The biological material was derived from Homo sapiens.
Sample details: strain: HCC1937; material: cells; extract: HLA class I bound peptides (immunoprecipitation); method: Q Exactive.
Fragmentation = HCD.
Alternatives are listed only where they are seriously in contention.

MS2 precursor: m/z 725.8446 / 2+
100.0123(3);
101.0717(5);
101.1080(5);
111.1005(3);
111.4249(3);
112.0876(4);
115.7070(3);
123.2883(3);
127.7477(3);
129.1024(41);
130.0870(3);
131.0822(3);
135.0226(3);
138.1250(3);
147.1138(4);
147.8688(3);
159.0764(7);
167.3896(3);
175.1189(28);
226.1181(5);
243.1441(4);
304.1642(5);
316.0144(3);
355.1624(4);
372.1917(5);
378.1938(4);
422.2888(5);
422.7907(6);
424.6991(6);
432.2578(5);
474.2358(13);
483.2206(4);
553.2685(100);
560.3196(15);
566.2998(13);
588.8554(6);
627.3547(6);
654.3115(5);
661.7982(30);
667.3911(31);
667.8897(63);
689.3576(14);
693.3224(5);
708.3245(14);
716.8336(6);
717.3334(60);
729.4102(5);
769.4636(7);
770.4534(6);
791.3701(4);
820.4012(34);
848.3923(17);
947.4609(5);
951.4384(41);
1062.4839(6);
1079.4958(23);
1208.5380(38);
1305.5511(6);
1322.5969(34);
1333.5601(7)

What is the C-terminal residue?
R (arginine).

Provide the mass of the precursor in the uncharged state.
The expression (m/z − 1.00728) × 2 evaluates to 1449.675 Da.

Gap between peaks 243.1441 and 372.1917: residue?
With a residue mass of 129.0426, glutamate (E) matches the gap of 129.0476.

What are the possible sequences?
{"KNEQMMEQKER": "firm"}

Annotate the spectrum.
{"101.07": "imm. Q", "101.11": "a1", "112.09": "imm. R-NH3", "175.12": "y1", "226.12": "b2-NH3", "243.14": "b2", "304.16": "y2", "355.16": "b3-NH3", "372.19": "b3", "432.26": "y3", "483.22": "b4-NH3", "560.32": "y4", "661.80": "y10++", "689.36": "y5", "716.83": "precursor-H2O++", "717.33": "precursor-NH3++", "820.40": "y6", "951.44": "y7", "1062.48": "y8-NH3", "1079.50": "y8", "1208.54": "y9", "1305.55": "y10-NH3", "1322.60": "y10"}